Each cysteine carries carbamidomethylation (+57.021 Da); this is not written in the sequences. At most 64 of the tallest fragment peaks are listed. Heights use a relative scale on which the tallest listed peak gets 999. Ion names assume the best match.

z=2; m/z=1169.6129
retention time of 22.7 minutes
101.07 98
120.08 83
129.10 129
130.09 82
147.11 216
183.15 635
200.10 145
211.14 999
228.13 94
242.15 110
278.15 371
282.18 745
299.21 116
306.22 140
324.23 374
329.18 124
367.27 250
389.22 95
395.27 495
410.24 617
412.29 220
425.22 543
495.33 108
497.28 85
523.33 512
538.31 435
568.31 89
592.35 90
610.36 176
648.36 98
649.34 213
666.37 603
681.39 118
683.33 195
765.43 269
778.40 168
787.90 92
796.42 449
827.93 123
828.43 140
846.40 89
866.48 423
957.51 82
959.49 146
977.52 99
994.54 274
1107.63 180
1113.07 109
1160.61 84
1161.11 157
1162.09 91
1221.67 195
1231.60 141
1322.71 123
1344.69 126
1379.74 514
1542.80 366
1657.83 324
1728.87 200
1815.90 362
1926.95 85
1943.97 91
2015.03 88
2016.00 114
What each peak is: 101.07 (Imm-Q), 120.08 (Imm-F), 129.10 (y1-18), 130.09 (y1-17), 147.11 (y1), 183.15 (a2), 200.10 (int AQ), 211.14 (b2), 228.13 (int NL), 242.15 (int LQ), 278.15 (y2), 282.18 (int PLA), 306.22 (b3-18), 324.23 (b3), 329.18 (int TNL), 367.27 (a4), 389.22 (int QLF), 395.27 (b4), 410.24 (int PLAQ), 425.22 (y3), 495.33 (a5), 497.28 (int PLAQS), 523.33 (b5), 538.31 (y4), 568.31 (int PLAQSA), 592.35 (b6-18), 610.36 (b6), 649.34 (y5-17), 666.37 (y5), 681.39 (b7), 765.43 (y6), 796.42 (b8), 866.48 (y7), 959.49 (b9), 977.52 (y8-17), 994.54 (y8), 1107.63 (y9), 1113.07 (y20(2+)), 1160.61 (precursor-18(2+)), 1161.11 (precursor-17(2+)), 1221.67 (y10), 1231.60 (b12), 1322.71 (y11), 1344.69 (b13), 1379.74 (y12), 1542.80 (y13), 1657.83 (y14), 1728.87 (y15), 1815.90 (y16), 1943.97 (y17)
Best candidate: LPLAQSADYGTNLQTVQLFMK
Estimated confidence: high, 99%
Mods: none; Monoisotopic mass: 2337.2039 Da; Mass error: +3.2 ppm; Bond coverage: 20 of 20; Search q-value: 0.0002; Precursor neutral mass: 2337.211 Da

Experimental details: For digestion, trypsin was used. The experiment used Q Exactive Plus as its mass spectrometer.